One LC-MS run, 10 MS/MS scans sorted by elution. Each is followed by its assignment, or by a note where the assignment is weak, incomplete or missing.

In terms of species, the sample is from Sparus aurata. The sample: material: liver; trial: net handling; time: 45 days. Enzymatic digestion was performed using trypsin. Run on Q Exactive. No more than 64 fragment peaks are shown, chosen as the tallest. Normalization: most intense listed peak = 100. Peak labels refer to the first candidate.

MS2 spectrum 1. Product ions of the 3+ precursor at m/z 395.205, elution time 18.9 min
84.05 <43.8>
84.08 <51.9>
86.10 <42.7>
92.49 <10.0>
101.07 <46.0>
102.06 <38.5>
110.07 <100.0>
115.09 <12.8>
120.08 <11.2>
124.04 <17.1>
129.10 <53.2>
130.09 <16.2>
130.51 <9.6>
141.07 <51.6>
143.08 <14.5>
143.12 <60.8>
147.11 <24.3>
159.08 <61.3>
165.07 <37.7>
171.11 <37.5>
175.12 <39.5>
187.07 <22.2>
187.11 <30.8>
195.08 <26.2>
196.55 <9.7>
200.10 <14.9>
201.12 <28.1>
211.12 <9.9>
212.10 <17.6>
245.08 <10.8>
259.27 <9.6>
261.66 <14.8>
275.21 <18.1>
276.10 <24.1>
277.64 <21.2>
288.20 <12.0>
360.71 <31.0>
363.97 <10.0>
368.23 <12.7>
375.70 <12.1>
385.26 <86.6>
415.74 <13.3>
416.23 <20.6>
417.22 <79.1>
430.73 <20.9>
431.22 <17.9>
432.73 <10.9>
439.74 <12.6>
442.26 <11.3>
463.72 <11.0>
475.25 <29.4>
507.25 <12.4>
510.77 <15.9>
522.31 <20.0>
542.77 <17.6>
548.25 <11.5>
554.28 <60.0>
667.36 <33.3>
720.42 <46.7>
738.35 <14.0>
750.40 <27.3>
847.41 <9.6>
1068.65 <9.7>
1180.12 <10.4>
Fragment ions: 175.12 [y1+ +R], 417.22 [y5+], 554.28 [y6+ +H], 277.64 [y6++], 667.36 [y7+ +L], 507.25 [y10++ +AQM(+15.99)], 542.77 [y11++ +A], 171.11 [b2+ +VA], 750.40 [y8-CH4SO+], 475.25 [y10-CH4SO++], 510.77 [y11-CH4SO++], 143.12 [a2+], 84.05 [immonium Q-NH3], 86.10 [immonium L/I], 101.07 [immonium Q], 110.07 [immonium H]
Best match: VAAQM(+15.99)LHGGGAR (secure)

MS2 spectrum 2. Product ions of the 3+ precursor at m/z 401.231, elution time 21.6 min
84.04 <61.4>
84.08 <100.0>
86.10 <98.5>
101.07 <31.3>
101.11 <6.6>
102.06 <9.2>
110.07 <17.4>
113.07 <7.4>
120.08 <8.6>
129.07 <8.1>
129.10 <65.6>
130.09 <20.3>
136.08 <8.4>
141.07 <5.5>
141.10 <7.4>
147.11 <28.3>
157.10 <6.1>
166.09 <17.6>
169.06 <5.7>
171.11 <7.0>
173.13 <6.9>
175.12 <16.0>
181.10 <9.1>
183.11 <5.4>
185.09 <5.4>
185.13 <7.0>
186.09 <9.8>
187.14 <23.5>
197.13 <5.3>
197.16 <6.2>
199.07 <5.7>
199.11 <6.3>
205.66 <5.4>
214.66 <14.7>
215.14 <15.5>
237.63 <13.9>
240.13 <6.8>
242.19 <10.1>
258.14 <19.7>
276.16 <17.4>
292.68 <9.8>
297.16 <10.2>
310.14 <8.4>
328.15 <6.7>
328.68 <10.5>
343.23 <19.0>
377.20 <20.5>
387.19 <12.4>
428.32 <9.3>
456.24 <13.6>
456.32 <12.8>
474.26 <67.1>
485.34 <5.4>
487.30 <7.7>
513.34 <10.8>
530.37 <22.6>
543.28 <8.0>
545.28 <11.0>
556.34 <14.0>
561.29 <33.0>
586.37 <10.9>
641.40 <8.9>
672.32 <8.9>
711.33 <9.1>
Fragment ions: 147.11 [y1+ +K], 276.16 [y2+ +E], 377.20 [y3+ +T], 474.26 [y4+ +P], 237.63 [y4++], 561.29 [y5+ +S], 242.19 [b2+ +KI], 343.23 [b3+ +T], 456.32 [b4+ +I], 513.34 [b5+ +G], 641.40 [b6+ +Q], 129.10 [y1-H2O+], 130.09 [y1-NH3+], 258.14 [y2-H2O+], 456.24 [y4-H2O+], 543.28 [y5-H2O+], 672.32 [y6-NH3+], 101.11 [a1+], 428.32 [a4+], 485.34 [a5+], 310.14 [int. PTE-H2O], 328.15 [int. PTE], 84.04 [immonium E-H2O], 84.08 [immonium K-NH3], 86.10 [immonium L/I], 101.07 [immonium Q], 102.06 [immonium E]
Best match: KITIGQSPTEK (secure)

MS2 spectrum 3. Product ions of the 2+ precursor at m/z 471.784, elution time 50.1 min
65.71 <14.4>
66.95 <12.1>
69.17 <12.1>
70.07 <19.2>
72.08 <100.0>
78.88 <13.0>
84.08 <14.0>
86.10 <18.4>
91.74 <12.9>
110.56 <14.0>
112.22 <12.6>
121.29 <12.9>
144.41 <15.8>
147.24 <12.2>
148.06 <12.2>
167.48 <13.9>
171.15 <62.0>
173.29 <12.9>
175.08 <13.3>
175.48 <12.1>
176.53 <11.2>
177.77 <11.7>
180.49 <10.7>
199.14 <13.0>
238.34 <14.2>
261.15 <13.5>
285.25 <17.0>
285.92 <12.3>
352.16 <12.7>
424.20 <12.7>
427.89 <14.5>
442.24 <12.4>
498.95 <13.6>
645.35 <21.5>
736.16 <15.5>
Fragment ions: 261.15 [y2+ +NK], 645.35 [y6+], 199.14 [b2+ +VV], 171.15 [a2+], 72.08 [immonium V], 84.08 [immonium K-NH3], 86.10 [immonium L/I]
Best match: VVVGDVLNK (probable)

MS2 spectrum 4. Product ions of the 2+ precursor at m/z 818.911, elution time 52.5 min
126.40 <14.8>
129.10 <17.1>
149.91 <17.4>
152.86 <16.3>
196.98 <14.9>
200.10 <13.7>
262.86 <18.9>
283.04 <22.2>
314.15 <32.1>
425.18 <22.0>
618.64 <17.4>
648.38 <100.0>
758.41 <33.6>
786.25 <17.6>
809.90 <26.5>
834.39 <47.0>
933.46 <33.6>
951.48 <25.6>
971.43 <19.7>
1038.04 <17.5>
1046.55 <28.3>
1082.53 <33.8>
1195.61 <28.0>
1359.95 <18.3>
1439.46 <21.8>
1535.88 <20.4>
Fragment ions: 648.38 [y5+], 951.48 [y8+ +STD], 1082.53 [y9+ +M], 1195.61 [y10+ +L], 200.10 [b2+ +QA], 314.15 [b3+ +N], 129.10 [y1-H2O+], 425.18 [b4-NH3+], 971.43 [b9-H2O+], 809.90 [prec-H2O++]
Best match: QANQLMSTDPTRFK (probable)

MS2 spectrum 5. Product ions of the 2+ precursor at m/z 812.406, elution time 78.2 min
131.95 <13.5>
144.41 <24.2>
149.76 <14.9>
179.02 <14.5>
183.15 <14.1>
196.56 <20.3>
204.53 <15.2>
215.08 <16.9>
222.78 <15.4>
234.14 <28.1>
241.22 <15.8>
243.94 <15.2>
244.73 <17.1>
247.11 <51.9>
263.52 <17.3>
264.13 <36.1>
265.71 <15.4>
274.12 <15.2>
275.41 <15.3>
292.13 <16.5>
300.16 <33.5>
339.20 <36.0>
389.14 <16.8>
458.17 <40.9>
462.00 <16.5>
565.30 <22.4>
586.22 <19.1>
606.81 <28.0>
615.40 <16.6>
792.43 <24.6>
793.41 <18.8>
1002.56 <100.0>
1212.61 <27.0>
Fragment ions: 234.14 [y2+ +SK], 565.30 [y5+ +MSI], 792.43 [y7+ +QV], 1002.56 [y9+ +PI], 292.13 [b2+ +QY], 274.12 [b2-H2O+], 389.14 [b3-NH3+], 264.13 [a2+], 339.20 [int. PIQ]
Best match: QYNSEPIQVMSISK (probable)

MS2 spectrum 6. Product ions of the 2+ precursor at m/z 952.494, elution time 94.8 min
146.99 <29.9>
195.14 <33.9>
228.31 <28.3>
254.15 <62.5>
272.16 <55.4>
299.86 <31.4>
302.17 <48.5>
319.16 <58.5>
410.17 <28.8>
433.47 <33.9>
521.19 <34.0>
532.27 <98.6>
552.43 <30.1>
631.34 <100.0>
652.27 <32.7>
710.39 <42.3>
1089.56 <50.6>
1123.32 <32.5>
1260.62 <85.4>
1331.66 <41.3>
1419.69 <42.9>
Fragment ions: 319.16 [y3+ +GDK], 532.27 [y5+ +NV], 631.34 [y6+ +V], 1089.56 [y10+], 1260.62 [y12+ +GN], 1331.66 [y13+ +A], 272.16 [b3+ +IAS], 254.15 [b3-H2O+], 302.17 [int. SLT]
Best match: IASLTSAGNEVMVVNVGDK (probable)

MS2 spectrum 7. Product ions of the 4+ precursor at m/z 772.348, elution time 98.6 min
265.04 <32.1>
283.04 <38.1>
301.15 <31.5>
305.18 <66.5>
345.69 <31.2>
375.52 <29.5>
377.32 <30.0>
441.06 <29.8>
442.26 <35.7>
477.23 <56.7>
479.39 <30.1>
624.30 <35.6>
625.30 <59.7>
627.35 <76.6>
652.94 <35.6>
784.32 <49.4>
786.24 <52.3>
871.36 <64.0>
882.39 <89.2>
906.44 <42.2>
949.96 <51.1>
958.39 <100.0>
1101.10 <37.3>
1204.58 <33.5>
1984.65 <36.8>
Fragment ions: 305.18 [y3+ +ASK], 477.23 [y5+ +GD], 624.30 [y6+ +F], 784.32 [y7+ +C(+57.02)], 871.36 [y8+ +S], 958.39 [y9+ +S]
Best match: LPMPNLRDELHHSGWNAC(+57.02)SSC(+57.02)FGDASK (uncertain)

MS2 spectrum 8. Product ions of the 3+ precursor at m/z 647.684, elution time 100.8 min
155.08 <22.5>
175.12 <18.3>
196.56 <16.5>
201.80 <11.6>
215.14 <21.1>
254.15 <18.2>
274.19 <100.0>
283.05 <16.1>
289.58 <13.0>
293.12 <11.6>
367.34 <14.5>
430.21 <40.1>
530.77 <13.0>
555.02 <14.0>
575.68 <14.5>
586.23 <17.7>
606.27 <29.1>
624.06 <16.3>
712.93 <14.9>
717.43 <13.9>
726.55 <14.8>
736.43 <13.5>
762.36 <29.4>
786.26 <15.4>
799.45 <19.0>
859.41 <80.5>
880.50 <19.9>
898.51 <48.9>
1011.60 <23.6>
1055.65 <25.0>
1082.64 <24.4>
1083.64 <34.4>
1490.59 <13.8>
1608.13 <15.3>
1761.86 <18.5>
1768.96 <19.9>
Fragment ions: 175.12 [y1+ +R], 274.19 [y2+ +V], 606.27 [y5+ +C(+57.02)GD], 762.36 [y7+ +GV], 859.41 [y8+ +P], 430.21 [y8++], 799.45 [b7+], 898.51 [b8+ +V], 1011.60 [b9+ +L], 1082.64 [b10+ +A], 880.50 [b8-H2O+], 215.14 [a2+], 155.08 [int. PG], 254.15 [int. PGV], 586.23 [int. PGVC(+57.02)GD]
Best match: ELGFRPVVLAPGVC(+57.02)GDVR (probable)

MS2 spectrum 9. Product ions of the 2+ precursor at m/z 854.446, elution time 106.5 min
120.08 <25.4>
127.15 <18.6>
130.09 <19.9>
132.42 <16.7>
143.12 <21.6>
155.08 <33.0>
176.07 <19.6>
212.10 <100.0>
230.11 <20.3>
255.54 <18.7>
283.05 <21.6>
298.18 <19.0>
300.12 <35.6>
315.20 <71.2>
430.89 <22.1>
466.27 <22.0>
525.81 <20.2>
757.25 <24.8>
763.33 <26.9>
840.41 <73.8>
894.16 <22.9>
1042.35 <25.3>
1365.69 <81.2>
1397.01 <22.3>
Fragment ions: 466.27 [y4+], 840.41 [y8+], 1365.69 [y13+], 230.11 [b3+ +ATG], 130.09 [y1-NH3+], 155.08 [b2-H2O+], 212.10 [b3-H2O+], 298.18 [int. LPS], 300.12 [int. PSD]
Best match: ATGLPSDLLGTTDGYVK (probable)

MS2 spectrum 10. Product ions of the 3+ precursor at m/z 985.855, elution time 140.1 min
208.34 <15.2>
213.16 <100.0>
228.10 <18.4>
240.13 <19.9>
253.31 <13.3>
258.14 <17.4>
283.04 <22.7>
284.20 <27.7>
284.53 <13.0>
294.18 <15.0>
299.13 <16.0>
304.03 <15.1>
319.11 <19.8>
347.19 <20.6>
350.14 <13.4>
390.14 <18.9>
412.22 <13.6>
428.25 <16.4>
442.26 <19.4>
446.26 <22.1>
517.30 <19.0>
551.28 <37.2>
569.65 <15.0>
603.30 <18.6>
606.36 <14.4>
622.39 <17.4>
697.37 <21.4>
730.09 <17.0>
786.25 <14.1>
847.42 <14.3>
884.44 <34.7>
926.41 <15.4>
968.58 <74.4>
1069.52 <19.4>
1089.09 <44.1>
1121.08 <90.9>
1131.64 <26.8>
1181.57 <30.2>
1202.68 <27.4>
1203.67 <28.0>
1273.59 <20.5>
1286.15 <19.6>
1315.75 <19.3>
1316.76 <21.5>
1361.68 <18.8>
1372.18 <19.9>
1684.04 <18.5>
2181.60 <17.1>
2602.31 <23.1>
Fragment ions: 347.19 [y3+ +AEK], 446.26 [y4+ +V], 517.30 [y5+ +A], 968.58 [y9+], 1131.64 [y10+ +Y], 1202.68 [y11+ +A], 1315.75 [y12+ +I], 1121.08 [y21++], 1286.15 [y24++ +GC(+57.02)I], 1372.18 [y26++ +AT], 213.16 [b2+ +VL], 284.20 [b3+ +A], 258.14 [y2-H2O+], 428.25 [y4-H2O+], 1089.09 [y21-CH4SO++], 697.37 [b7-H2O+], 319.11 [int. TGC(+57.02)], 390.14 [int. ATGC(+57.02)], 622.39 [int. PILQAV], 1316.76 [y12+ isotope]
Best match: VLATGC(+57.02)IPLTM(+15.99)GGDHTIAYPILQAVAEK (probable)